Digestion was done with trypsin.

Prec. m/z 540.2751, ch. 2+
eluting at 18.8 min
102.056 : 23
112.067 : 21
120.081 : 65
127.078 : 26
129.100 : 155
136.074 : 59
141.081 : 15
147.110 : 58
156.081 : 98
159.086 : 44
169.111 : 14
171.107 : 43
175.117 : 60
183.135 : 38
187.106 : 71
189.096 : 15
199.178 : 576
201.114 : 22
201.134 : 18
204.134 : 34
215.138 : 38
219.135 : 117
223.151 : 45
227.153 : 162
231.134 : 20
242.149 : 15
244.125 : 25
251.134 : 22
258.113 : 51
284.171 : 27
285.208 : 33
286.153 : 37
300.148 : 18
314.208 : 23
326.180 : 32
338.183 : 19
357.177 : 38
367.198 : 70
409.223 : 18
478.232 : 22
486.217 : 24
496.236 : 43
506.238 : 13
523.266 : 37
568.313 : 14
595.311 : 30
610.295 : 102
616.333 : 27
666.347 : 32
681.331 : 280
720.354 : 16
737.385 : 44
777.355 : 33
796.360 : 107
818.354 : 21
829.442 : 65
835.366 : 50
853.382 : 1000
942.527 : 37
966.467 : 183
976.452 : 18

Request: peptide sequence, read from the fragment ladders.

In neutral form, the 2+ precursor at m/z 540.2751 has a mass of 1078.536 Da.

y ladder from the C-terminus, baseline water + proton = 19.018:
y1 175.117: +156.099 = R
y3 409.223: +234.106 = a gap consistent with A + Y, or F + S, or H + P
y4 523.266: +114.043 = N
y5 610.295: +87.029 = S
y6 681.331: +71.036 = A
y7 796.360: +115.029 = D
y8 853.382: +57.022 = G
y9 966.467: +113.085 = L/I
Final y -> MH+: 113.08 = L/I

From these steps alone: LLGDASN[234.106]R. Read L as L or I.

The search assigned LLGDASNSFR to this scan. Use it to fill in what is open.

Gap 234.106 -> SF (234.100)
Calculated mass 1078.541 Da; observed 1078.536 Da.

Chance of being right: 99%
Peak identities:
853.382,y8
199.178,a2
681.331,y6
966.467,y9
796.360,y7
610.295,y5
120.081,imm(F)
175.117,y1
835.366,y8-H2O
357.177,internal-LGDA
523.266,y4
409.223,y3
506.238,y4-NH3
Likely co-fragmented peptide: LIDAAVEYGK [z=2] - y2 204.134, y3 367.198, y5 595.311, y6 666.347, y7 737.385